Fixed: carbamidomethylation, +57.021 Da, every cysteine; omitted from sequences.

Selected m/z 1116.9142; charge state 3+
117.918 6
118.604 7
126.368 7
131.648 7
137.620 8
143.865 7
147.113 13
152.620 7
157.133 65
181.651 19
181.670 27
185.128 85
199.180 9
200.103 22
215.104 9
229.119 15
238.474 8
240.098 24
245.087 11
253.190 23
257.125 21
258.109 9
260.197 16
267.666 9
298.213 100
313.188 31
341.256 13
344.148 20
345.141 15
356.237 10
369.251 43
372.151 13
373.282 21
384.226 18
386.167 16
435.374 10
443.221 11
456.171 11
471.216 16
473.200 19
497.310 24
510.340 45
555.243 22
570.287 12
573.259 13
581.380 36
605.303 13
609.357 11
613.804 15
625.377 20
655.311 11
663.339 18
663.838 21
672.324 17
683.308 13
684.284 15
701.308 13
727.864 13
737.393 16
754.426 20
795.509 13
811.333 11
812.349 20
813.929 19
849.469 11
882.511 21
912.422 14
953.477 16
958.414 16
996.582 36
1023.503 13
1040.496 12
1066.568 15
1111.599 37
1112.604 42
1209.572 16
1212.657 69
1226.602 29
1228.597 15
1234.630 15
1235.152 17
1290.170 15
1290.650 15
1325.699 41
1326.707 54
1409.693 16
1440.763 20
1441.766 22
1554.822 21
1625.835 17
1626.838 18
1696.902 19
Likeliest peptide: ALLAQQEQGTADVEVVAANDITDNSTLAHLLK, confident
PTMs: none | Calculated mass: 3347.7209 Da | Share of listed intensity explained: 56% | Bonds covered: 18 of 31 | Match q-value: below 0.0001
Annotation: 298.213: b3, 185.128: b2, 1212.657: y11, 157.133: a2, 510.340: y4, 369.251: b4, 1112.604: y10 M+1, 1111.599: y10, 996.582: y9, 581.380: y5, 313.188: int. LAQ, 1226.602: b12, 240.098: int. QE-H2O, 497.310: b5, 200.103: int. AQ, 1441.766: y13 M+1, 257.125: int. QQ, 1554.822: y14, 373.282: y3, 1440.763: y13, 344.148: int. DVE, 1696.902: y16, 1626.838: y15 M+1, 1625.835: y15, 386.167: int. QQE, 737.393: b7-NH3, 1209.572: b12-NH3, 260.197: y2, 229.119: int. VE, 345.141: int. GTAD, 341.256: a4, 372.151: int. AAND, 1023.503: b10-NH3, 795.509: y7, 147.113: y1, 258.109: int. QE, 215.104: int. DV

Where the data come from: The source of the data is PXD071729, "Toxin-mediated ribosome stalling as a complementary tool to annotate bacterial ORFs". Origin (species): Mycobacterium tuberculosis H37Rv. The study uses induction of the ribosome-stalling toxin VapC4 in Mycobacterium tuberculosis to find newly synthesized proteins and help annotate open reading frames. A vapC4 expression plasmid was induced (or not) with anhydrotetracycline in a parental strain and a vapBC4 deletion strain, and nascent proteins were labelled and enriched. The digest was prepared with trypsin. MS instrument: Orbitrap Eclipse.